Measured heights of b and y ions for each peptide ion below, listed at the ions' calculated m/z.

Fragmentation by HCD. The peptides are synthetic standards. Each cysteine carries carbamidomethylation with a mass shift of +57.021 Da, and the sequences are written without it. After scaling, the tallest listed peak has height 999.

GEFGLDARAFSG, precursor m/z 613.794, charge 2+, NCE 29
<pre>
893.448 / 999 y_9
723.342 / 975 y_7
608.315 / 499 y_6
187.071 / 438 b_2
836.426 / 380 y_8
1040.516 / 374 y_10
520.762 / 328 y_10^2+
163.071 / 328 y_2
391.161 / 161 b_4
1064.516 / 160 b_10
537.278 / 140 y_5
334.140 / 132 b_3
917.448 / 122 b_9
504.245 / 82 b_5
459.227 / 75 b_9^2+
846.410 / 69 b_8
418.717 / 44 y_8^2+
310.140 / 37 y_3
576.278 / 27 b_11^2+
532.762 / 17 b_10^2+
447.227 / 16 y_9^2+
619.272 / 12 b_6
</pre>

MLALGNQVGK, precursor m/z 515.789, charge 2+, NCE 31
<pre>
786.447 / 999 y_8
602.326 / 529 y_6
245.132 / 500 b_2
715.410 / 385 y_7
316.169 / 332 b_3
899.531 / 167 y_9
204.134 / 92 y_2
303.203 / 75 y_3
545.304 / 56 y_5
431.261 / 31 y_4
358.208 / 29 y_7^2+
147.113 / 19 y_1
393.727 / 7 y_8^2+
450.269 / 5 y_9^2+
429.253 / 5 b_4
</pre>

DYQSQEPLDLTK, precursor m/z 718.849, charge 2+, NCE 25
<pre>
1030.542 / 999 y_9
686.408 / 912 y_6
815.451 / 479 y_7
279.098 / 335 b_2
407.156 / 327 b_3
943.509 / 254 y_8
579.804 / 235 y_10^2+
751.289 / 184 b_6
248.160 / 172 y_2
494.188 / 144 b_4
361.245 / 125 y_3
1158.600 / 123 y_10
476.271 / 114 y_4
147.113 / 80 y_1
622.247 / 71 b_5
1189.537 / 33 b_10
661.335 / 26 y_11^2+
589.356 / 24 y_5
1290.585 / 20 b_11
961.426 / 17 b_8
1076.453 / 12 b_9
472.258 / 10 y_8^2+
343.708 / 9 y_6^2+
515.774 / 9 y_9^2+
848.342 / 6 b_7
</pre>

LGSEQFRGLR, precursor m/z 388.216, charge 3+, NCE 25
<pre>
525.278 / 999 y_9^2+
496.767 / 275 y_8^2+
388.730 / 70 y_6^2+
171.113 / 33 b_2
453.251 / 29 y_7^2+
175.119 / 22 y_1
345.224 / 8 y_3
324.701 / 8 y_5^2+
875.437 / 5 b_8
288.203 / 5 y_2
258.145 / 4 b_3
</pre>

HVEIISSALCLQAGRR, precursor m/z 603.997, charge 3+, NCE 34
<pre>
787.428 / 999 y_14^2+
836.962 / 400 y_15^2+
837.446 / 358 b_8
175.119 / 302 y_1
237.135 / 302 b_2
722.906 / 230 y_13^2+
666.364 / 214 y_12^2+
609.822 / 99 y_11^2+
366.177 / 67 b_3
479.261 / 60 b_4
240.134 / 48 b_4^2+
860.452 / 34 y_7
166.114 / 34 y_2^2+
522.790 / 31 y_9^2+
566.306 / 25 y_10^2+
</pre>

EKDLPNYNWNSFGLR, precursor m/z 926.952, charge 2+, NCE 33
<pre>
1367.649 / 999 y_11
373.172 / 359 b_3
993.490 / 167 y_8
486.256 / 146 b_4
258.145 / 135 b_2
879.447 / 120 y_7
1156.553 / 110 y_9
693.368 / 105 y_6
1270.596 / 96 y_10
175.119 / 89 y_1
1480.733 / 88 y_12
1595.760 / 83 y_13
684.328 / 81 y_11^2+
579.325 / 68 y_5
345.224 / 57 y_3
862.431 / 56 y_14^2+
492.293 / 48 y_4
740.870 / 47 y_12^2+
</pre>

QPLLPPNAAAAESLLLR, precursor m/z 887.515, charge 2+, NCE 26
<pre>
661.875 / 999 y_13^2+
1322.743 / 838 y_13
452.287 / 174 b_4
1225.690 / 84 y_12
339.203 / 65 b_3
718.417 / 42 y_14^2+
1435.827 / 34 y_14
226.119 / 22 b_2
943.557 / 21 y_9
823.485 / 20 y_16^2+
1548.911 / 19 y_15
801.483 / 18 y_7
1014.594 / 16 y_10
872.520 / 15 y_8
175.119 / 9 y_1
601.403 / 7 y_5
613.349 / 7 y_12^2+
288.203 / 5 y_2
</pre>

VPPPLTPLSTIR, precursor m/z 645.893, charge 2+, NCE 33
<pre>
547.832 / 999 y_10^2+
1094.657 / 862 y_10
596.358 / 682 y_11^2+
997.604 / 323 y_9
197.128 / 278 b_2
686.420 / 166 y_6
499.306 / 116 y_9^2+
787.467 / 88 y_7
900.551 / 48 y_8
294.181 / 35 b_3
175.119 / 27 y_1
343.713 / 15 y_6^2+
1191.710 / 13 y_11
391.234 / 12 b_4
394.237 / 10 y_7^2+
589.367 / 7 y_5
288.203 / 7 y_2
476.283 / 7 y_4
389.251 / 5 y_3
605.366 / 4 b_6
902.535 / 4 b_9
504.318 / 3 b_5
</pre>

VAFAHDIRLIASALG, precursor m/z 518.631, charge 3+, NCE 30
<pre>
647.867 / 999 b_12^2+
683.385 / 718 b_13^2+
604.351 / 426 b_11^2+
189.123 / 338 y_2
512.290 / 294 b_9^2+
568.832 / 247 b_10^2+
171.113 / 148 b_2
455.748 / 144 b_8^2+
641.304 / 106 b_6
318.181 / 101 b_3
</pre>

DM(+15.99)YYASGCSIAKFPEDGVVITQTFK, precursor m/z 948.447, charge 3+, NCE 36
<pre>
263.070 / 999 b_2
426.133 / 406 b_3
624.335 / 237 y_5
1333.700 / 167 y_12
737.419 / 153 y_6
395.229 / 121 y_3
836.488 / 117 y_7
147.113 / 110 y_1
992.578 / 108 y_9
294.181 / 98 y_2
523.287 / 79 y_4
667.354 / 62 y_12^2+
589.196 / 60 b_4
1480.768 / 56 y_13
1092.554 / 51 y_20^2+
1107.604 / 50 y_10
740.888 / 44 y_13^2+
1128.073 / 39 y_21^2+
1291.136 / 28 y_23^2+
1236.647 / 28 y_11
1049.038 / 27 y_19^2+
660.233 / 27 b_5
1209.604 / 23 y_22^2+
935.556 / 19 y_8
840.454 / 18 y_15^2+
940.512 / 18 y_17^2+
</pre>

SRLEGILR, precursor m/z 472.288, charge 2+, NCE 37
<pre>
175.119 / 999 y_1
700.435 / 873 y_6
656.373 / 697 b_6
458.309 / 580 y_4
587.351 / 549 y_5
543.289 / 448 b_5
769.457 / 233 b_7
486.267 / 194 b_4
244.140 / 182 b_2
288.203 / 95 y_2
428.772 / 77 y_7^2+
401.287 / 41 y_3
357.224 / 30 b_3
</pre>

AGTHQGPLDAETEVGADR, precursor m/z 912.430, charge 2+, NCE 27
<pre>
1329.628 / 999 y_13
495.231 / 787 b_5
367.172 / 309 b_4
1272.607 / 298 y_12
552.253 / 296 b_6
947.443 / 270 y_9
797.876 / 269 y_15^2+
877.416 / 262 b_9
1457.687 / 250 y_14
418.204 / 188 y_4
175.119 / 144 y_1
517.273 / 109 y_5
</pre>